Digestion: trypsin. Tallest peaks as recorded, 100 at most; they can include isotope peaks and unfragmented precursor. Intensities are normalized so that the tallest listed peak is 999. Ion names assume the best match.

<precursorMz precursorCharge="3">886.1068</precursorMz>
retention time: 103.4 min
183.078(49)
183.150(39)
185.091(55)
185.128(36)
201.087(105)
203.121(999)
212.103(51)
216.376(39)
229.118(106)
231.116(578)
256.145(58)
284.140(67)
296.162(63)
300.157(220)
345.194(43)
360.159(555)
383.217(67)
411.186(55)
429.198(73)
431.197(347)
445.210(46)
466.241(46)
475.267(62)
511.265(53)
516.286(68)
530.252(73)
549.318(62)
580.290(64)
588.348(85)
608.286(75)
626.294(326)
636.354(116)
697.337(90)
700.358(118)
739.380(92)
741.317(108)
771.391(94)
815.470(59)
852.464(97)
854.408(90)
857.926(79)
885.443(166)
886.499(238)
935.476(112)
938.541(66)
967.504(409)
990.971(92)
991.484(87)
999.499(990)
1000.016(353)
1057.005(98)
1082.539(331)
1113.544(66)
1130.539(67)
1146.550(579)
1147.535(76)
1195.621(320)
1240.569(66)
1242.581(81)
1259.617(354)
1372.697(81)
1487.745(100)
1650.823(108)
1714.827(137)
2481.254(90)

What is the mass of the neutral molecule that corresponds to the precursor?
2655.299 Da. Working: subtract the proton mass 1.00728 from the m/z, then multiply by 3.

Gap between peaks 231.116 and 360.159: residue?
Taking the difference yields 129.043, in agreement with glutamate (E), residue mass 129.043.

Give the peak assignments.
mz,ion
203.121,a2+
999.499,y18++
1146.550,y10+
231.116,b2+
360.159,b3+
967.504,y18-CH4SO++
1259.617,y11+
431.197,b4+
626.294,int. PWGGLD
300.157,int. VEA
700.358,y6+
636.354,y6-CH4SO+
935.476,y9-CH4SO+
229.118,int. VE
201.087,int. EA
1487.745,y13+
1057.005,y19++
771.391,y7+
990.971,y18-NH3++
1242.581,y11-NH3+
1372.697,y12+
857.926,y16++
530.252,y4+
429.198,int. EALD
284.140,int. PW
383.217,y3+
1113.544,y20++
256.145,int. PW-CO
511.265,int. PWGGL
183.078,int. EA-H2O
185.128,int. AL

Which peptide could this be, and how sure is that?
MVEALDPWGGLDIIFNNAGIM(+15.99)HAR 0.99

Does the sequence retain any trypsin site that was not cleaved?
No missed cleavages.

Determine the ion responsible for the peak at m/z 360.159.
m/z 360.159 corresponds to b3+, i.e. the first 3 residues (MVE), charge 1+.

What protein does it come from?
Uncharacterized protein (SMACR_05988, A0A8S8ZXA1), residues 77 to 100.

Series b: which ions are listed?
b2, b3 and b4.